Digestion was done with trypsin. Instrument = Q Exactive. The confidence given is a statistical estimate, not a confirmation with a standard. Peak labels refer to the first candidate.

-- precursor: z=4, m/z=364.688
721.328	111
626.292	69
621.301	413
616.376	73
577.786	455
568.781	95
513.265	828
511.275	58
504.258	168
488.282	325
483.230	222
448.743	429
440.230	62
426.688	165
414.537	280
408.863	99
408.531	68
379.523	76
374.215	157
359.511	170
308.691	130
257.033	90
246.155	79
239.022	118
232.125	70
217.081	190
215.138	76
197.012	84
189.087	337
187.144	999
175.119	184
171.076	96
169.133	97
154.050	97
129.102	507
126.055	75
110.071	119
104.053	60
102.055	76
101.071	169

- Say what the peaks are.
  a_2: 187.144
y_8++: 513.265
y_9++: 577.786
y_7++: 448.743
y_10++: 621.301
int. SE-CO: 189.087
y_10+++: 414.537
int. SE: 217.081
y_1: 175.119
imm Q: 101.071
y_8-H2O++: 504.258
y_3: 374.215
imm H: 110.071
y_9-H2O++: 568.781
y_2: 246.155
imm E: 102.055
b_2: 215.138
y_7-NH3++: 440.230
y_4: 511.275

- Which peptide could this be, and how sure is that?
  * TLSEETRQHQAR	very high

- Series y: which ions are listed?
  y1, y2, y3, y4, y7, y8, y9 and y10.

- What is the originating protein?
  ATPase family AAA domain-containing protein 3A (ATAD3A, Q9NVI7, Homo sapiens), residues 118 to 129; number of other genes with the same peptide: 1.

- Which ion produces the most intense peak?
  m/z 187.144 = a_2; the first 2 residues (TL), charge 1+, minus CO.

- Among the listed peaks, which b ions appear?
  b2.